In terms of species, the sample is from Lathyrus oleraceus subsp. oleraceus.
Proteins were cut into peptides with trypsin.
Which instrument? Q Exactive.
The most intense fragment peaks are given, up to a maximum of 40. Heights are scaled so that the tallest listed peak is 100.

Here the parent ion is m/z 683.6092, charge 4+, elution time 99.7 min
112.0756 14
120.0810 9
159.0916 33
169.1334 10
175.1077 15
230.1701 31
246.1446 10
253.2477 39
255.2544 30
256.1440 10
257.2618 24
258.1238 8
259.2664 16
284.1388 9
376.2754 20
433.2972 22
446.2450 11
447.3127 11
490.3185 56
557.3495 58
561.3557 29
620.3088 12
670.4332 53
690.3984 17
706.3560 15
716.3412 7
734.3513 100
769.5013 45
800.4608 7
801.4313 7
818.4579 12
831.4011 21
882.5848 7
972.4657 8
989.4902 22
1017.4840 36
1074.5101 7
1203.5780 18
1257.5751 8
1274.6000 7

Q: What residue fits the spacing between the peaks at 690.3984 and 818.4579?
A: The difference is 128.0595, which corresponds to glutamine (Q), residue mass 128.0586.

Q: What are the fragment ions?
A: {"y1": 376.2754, "y2": 433.2972, "y3": 490.3185, "y4": 561.3557, "y5": 690.3984, "y6": 818.4579, "b2": 446.2450, "b4": 620.3088, "b5": 734.3513, "b6": 831.4011, "b7": 1017.4840, "b9": 1274.6000, "y6-NH3": 801.4313, "b5-H2O": 716.3412, "b9-NH3": 1257.5751, "a5": 706.3560, "a7": 989.4902, "int. PW-CO": 256.1440, "int. WA": 258.1238, "int. PW": 284.1388, "imm W": 159.0916, "tag ion": 230.1701}

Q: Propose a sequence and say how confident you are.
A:
- [TMT6plex]-TDSSNPWWALLENAVQEAGGK[TMT6plex] (confident)

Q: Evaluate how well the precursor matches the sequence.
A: Referenced to the computed m/z of 683.6077, the error is +2.1 ppm.